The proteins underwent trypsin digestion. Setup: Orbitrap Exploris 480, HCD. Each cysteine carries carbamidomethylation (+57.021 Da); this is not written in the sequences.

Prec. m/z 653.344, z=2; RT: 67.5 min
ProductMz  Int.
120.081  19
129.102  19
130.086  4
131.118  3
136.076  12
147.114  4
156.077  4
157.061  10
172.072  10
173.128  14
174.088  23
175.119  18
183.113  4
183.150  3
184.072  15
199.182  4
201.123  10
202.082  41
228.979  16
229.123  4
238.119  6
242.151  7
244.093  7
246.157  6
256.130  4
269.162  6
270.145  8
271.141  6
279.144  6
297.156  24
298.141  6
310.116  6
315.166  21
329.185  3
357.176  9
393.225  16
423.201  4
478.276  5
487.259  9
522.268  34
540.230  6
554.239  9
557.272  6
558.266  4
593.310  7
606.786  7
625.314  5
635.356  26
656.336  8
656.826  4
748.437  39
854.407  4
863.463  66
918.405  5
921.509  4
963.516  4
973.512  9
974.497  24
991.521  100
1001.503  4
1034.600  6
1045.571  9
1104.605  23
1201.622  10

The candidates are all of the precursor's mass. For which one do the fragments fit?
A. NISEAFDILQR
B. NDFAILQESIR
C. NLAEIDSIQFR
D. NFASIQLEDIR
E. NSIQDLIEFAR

Candidate E: NSIQDLIEFAR. b and y ions matched in the spectrum: 3 for A, 1 for B, 2 for C, 2 for D and 11 for E.

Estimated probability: 99%
Peaks accounted for:
120.081,immonium F
173.128,int SI-CO
174.088,a2
175.119,y1
183.113,int SI-H2O
184.072,b2-H2O
201.123,int SI
202.082,b2
242.151,int IQ
244.093,int QD
246.157,y2
297.156,b3-H2O
298.141,b3-NH3
315.166,b3
329.185,int SIQ
357.176,int IQD
393.225,y3
487.259,y8-H2O^2
522.268,y4
635.356,y5
748.437,y6
863.463,y7
973.512,y8-H2O
974.497,y8-NH3
991.521,y8
1104.605,y9